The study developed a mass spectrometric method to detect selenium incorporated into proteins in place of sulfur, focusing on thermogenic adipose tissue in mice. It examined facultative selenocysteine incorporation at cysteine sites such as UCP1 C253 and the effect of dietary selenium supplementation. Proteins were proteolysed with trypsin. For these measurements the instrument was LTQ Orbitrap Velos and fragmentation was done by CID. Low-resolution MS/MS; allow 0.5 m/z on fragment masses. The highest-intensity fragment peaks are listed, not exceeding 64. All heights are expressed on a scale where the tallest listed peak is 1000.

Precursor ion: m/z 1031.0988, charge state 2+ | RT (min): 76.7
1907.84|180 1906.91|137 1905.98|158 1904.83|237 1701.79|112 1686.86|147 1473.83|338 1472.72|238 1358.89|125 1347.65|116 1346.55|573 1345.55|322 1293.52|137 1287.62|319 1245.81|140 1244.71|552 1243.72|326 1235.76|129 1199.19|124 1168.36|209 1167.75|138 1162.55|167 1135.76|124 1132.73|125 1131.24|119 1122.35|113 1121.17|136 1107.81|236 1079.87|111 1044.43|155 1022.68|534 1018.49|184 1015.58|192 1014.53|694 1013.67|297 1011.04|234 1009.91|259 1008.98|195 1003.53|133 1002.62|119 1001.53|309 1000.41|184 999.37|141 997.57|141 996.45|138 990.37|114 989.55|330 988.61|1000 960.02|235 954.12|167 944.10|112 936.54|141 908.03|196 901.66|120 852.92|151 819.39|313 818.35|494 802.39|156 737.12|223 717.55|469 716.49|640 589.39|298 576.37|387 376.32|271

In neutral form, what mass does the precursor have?
2060.183 Da = 2 × (m/z − 1.00728).

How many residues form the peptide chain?
Its length is 14 residues.

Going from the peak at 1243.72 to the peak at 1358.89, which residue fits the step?
Gap 115.17: aspartate (D), residue mass 115.03.

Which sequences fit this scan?
[+229.1629]-MLDNDSILVDAIRK[+229.1629]
Assignment confidence: 99%
Could also be: none in contention

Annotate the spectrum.
716.49: y4
818.35: b5
1243.72: y9
1345.55: b10
819.39: b5 isotope
1001.53: b7-NH3
589.39: b3
376.32: y1
1472.72: y11
737.12: y11++
1000.41: b7-H2O
1018.49: b7
1358.89: y10
1002.62: b7-NH3 isotope

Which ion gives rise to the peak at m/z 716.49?
The peak at m/z 716.49 is the ion y4, which here means the last 4 residues (AIRK), charge 1+.

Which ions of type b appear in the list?
b3, b5, b7 and b10.

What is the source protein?
CCR4-NOT transcription complex subunit 3 (Cnot3, Q8K0V4), residues 189 to 202.